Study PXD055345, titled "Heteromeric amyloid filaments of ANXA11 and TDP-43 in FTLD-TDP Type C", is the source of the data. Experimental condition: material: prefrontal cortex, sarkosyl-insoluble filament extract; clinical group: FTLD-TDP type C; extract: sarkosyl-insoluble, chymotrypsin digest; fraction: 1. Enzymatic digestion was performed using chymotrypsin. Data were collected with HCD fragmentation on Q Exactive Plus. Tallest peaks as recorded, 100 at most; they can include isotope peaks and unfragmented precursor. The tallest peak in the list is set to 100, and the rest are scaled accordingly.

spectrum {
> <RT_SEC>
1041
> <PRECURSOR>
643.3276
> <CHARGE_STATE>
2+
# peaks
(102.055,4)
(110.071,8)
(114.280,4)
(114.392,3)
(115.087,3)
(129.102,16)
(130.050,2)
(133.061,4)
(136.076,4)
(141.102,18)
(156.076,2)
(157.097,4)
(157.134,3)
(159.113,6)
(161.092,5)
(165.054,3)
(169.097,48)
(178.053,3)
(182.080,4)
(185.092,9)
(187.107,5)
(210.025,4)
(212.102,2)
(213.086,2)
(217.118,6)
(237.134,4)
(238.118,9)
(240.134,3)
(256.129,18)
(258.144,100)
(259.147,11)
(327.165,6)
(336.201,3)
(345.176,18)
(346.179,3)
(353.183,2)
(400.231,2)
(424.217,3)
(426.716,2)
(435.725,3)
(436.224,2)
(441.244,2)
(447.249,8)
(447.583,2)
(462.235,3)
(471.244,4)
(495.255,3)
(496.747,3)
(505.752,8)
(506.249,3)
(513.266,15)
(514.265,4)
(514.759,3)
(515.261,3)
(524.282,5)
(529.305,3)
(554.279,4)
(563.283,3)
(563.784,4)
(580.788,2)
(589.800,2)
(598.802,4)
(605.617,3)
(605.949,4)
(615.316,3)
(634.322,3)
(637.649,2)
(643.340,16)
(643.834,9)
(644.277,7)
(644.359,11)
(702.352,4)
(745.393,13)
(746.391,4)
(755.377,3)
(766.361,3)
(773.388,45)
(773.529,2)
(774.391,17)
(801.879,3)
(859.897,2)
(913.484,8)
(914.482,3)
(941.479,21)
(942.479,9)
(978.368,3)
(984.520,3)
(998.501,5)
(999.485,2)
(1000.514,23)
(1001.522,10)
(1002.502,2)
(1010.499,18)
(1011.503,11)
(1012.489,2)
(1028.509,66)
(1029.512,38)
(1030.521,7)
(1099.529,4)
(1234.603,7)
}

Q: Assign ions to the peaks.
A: int. VG-CO (129.102); int. VG (157.097); a2 (159.113); y2 (161.092); b2-H2O (169.097); int. SP (185.092); b2 (187.107); int. SAP-H2O (238.118); y3-H2O (240.134); int. SAP (256.129); y3 (258.144); y3 M+1 (259.147); y4-H2O (327.165); y4 (345.176); y4 M+1 (346.179); int. PASP (353.183); b4 (400.231); int. PASPA (424.217); b9-H2O^2 (426.716); b9^2 (435.725); b9^2 M+1 (436.224); b10-H2O^2 (462.235); b10^2 (471.244); y6-H2O (495.255); b11-H2O^2 (505.752); b11-H2O^2 M+1 (506.249); y6 (513.266); y6 M+1 (514.265); b11^2 (514.759); b11^2 M+1 (515.261); b12-H2O^2 (554.279); b12^2 (563.283); b12^2 M+1 (563.784); b13-H2O^2 (589.800); b13^2 (598.802); b6 (615.316); prec-H2O^2 (634.322); b7 (702.352); a8 (745.393); a8 M+1 (746.391); b8-H2O (755.377); b8 (773.388); b8 M+1 (774.391); a10 (913.484); a10 M+1 (914.482); b10 (941.479); b10 M+1 (942.479); a11 (1000.514); a11 M+1 (1001.522); b11-H2O (1010.499); b11-H2O M+1 (1011.503); b11 (1028.509); b11 M+1 (1029.512); b11 M+2 (1030.521)

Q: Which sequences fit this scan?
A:
1. SVGRQSSAPASPAA (confident, 99%)